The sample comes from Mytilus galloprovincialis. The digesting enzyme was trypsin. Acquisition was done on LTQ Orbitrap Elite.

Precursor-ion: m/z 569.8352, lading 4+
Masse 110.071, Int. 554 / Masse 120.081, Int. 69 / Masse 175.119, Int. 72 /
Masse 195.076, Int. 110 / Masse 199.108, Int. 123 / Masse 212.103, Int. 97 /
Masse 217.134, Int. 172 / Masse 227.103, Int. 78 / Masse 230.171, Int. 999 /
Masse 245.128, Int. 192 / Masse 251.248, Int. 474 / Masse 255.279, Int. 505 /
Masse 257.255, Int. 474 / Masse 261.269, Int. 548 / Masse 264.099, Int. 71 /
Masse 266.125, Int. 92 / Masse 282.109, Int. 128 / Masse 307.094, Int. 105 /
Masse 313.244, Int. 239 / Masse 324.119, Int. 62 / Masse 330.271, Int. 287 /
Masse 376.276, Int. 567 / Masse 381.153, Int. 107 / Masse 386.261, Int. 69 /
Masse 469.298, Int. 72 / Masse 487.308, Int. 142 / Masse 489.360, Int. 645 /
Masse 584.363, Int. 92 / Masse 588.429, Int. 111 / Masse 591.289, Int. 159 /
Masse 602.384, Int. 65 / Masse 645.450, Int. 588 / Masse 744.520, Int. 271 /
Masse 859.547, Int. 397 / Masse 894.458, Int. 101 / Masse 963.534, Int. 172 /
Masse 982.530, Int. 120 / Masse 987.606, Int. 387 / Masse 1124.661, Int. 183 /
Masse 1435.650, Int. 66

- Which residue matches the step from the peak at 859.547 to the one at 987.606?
  The gap equals 128.059 and corresponds to glutamine (Q), which has a residue mass of 128.059.

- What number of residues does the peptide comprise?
  16 amino acid residues.

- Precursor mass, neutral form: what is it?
  (m/z − 1.00728) × 4 = 2275.312 Da.

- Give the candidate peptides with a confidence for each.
  NPEK(tmt)PFPLHQDVGVLK(tmt)
Match confidence: 0.99
Next best: -

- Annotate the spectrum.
  110.071: H immonium
120.081: F immonium
195.076: b2-17
199.108: int(PE-28)
212.103: b2
217.134: int(PF-28)
227.103: int(PE)
230.171: whole tag
245.128: int(PF)
266.125: int(HQ)
324.119: b3-17
376.276: y1
381.153: int(HQD)
469.298: int(EK(tmt)-18)
487.308: int(EK(tmt))
489.360: y2
584.363: int(PEK(tmt))
588.429: y3
591.289: int(PLHQD)
602.384: int(K(tmt)PF)
645.450: y4
744.520: y5
859.547: y6
987.606: y7
1124.661: y8

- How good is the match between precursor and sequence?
  The calculated m/z comes out at 569.8346, for an error of +1.0 ppm.

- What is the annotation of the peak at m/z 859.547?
  m/z 859.547 corresponds to y6, i.e. the last 6 residues (DVGVLK), charge 1+.